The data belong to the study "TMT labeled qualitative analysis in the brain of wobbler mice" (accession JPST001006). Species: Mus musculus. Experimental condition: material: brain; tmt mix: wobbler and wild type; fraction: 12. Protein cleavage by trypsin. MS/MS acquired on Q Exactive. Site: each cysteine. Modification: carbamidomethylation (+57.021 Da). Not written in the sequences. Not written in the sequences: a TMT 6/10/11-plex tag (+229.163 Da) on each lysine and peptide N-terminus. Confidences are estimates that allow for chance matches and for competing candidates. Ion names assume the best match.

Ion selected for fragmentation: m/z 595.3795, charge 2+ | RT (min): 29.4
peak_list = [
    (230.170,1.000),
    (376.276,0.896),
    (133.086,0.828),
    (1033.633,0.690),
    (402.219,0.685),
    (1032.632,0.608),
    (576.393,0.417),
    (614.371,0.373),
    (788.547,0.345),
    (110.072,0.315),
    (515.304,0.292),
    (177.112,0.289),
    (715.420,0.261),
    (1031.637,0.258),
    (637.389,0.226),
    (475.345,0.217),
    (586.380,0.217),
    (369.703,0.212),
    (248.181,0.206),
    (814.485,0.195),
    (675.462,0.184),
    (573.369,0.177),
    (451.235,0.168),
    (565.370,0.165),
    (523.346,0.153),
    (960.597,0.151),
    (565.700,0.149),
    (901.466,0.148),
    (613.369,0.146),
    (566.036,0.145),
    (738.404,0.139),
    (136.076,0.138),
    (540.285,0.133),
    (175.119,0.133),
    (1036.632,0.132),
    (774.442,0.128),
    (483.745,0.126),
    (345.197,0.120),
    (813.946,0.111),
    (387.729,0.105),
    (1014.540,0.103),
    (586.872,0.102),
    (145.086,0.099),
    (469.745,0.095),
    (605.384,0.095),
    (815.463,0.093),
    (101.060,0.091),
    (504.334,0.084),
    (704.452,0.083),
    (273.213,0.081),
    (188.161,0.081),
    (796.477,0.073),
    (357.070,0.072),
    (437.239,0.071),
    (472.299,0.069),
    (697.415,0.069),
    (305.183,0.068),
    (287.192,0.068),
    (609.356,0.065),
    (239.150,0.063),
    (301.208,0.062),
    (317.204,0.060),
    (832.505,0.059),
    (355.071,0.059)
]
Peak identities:
230.170,tag ion
287.192,b1
376.276,y1
402.219,b2
475.345,y2
515.304,b3
576.393,y3
586.380,parent-H2O^2
586.872,parent-NH3^2
614.371,b4
675.462,y4
697.415,b5-H2O
715.420,b5
788.547,y5
796.477,b6-H2O
814.485,b6
Call: GDLVTVK
Est. probability: 99%
Elemental formula: C48[13C]8H98N10[15N]2O15
Theoretical neutral mass: 1188.7484 Da
Mass error: -3.3 ppm
Matched intensity: 41%
Bonds covered: 6 of 6
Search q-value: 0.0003
Protein: Regulator of G-protein signaling 6 (Rgs6, A0A0J9YTS6)
Location: 212-218
Species: Mus musculus
Order not shown by the fragments: none